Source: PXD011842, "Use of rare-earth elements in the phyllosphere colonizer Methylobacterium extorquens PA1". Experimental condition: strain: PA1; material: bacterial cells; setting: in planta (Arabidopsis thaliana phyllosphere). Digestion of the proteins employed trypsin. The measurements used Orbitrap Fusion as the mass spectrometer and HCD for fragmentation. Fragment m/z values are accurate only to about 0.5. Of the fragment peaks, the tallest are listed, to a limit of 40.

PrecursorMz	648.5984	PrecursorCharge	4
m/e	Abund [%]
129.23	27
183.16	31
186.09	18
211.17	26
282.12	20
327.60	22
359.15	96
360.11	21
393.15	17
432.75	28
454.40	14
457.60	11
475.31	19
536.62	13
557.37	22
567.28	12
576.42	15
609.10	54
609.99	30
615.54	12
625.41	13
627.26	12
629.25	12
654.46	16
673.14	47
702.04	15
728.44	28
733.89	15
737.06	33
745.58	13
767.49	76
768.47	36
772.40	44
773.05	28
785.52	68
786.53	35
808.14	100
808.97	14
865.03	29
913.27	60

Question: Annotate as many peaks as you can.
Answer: 359.15: y3, 785.52: y7, 457.60: y8^2+, 536.62: y10^2+, 737.06: y14^2+, 772.40: y15^2+, 808.14: y16^2+, 913.27: y18^2+, 609.10: y18^3+, 557.37: b5, 654.46: b6, 327.60: b6^2+, 767.49: b7, 432.75: b8^2+, 615.54: y12^2+ or b12-18^2+, 360.11: y3 M+1, 768.47: b7 M+1, 786.53: y7 M+1

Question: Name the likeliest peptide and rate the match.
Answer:
  LKDEAPLPLAAQDSATGKPITDPSR: 99%

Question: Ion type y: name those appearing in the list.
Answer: y3, y7, y8, y10, y14, y15, y16 and y18.

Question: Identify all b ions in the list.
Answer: b5, b6, b7 and b8.

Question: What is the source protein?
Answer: Putative aliphatic sulfonates-binding protein (KEC54_18435, A0AAX3WEK9), residues 356 to 380.

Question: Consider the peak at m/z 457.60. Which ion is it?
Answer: What appears at m/z 457.60 is y8^2+, namely the last 8 residues (KPITDPSR), charge 2+.